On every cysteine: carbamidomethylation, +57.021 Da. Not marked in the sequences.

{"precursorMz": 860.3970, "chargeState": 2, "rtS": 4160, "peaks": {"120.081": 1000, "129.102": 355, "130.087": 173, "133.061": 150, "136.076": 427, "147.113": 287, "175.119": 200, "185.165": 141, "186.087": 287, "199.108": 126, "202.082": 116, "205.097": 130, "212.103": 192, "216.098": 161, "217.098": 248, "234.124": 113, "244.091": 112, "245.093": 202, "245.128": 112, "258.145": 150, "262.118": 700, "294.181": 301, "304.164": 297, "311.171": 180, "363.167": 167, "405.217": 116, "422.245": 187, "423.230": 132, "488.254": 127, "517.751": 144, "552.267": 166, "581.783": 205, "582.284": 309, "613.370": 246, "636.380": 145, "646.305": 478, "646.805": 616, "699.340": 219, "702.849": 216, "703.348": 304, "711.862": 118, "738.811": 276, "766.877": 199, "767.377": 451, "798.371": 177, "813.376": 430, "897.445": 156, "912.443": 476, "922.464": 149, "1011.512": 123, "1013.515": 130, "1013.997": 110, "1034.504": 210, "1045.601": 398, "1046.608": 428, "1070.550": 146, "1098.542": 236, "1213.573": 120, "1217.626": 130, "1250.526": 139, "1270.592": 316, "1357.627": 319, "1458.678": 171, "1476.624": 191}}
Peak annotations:
y(1) +K: 147.113
y(2) +F: 294.181
y(3) +E: 423.230
y(4) +E: 552.267
y(5) +F: 699.340
y(6) +N: 813.376
y(7) +V: 912.443
y(8) +V: 1011.512
y(9) +S: 1098.542
y(10) +D: 1213.573
y(11) +G: 1270.592
y(12) +S: 1357.627
y(13) +T: 1458.678
b(2) +FN: 262.118
b(3) +T: 363.167
y(1)-H2O: 129.102
y(1)-NH3: 130.087
y(3)-H2O: 405.217
b(2)-NH3: 245.093
a(2): 234.124
imm(F): 120.081
Putative peptide: FNTSGDSVVNFEEFK
Estimated confidence: near certain, 99%
PTMs: none
Molecular formula: C77H110N18O27
Calculated mass: 1718.7788 Da
Mass error: +0.4 ppm
Backbone bonds with an ion: 13 of 14
Measured neutral mass: 1718.779 Da

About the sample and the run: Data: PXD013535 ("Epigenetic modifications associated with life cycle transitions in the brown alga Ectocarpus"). The sample derives from Ectocarpus siliculosus. The sample: strain: Ec32; material: histones from isolated nuclei; extract: acid-extracted histones, SDS-PAGE gel band, protease digest. Cleavage enzyme: trypsin. Instrument: Q Exactive HF-X (fragmentation by HCD).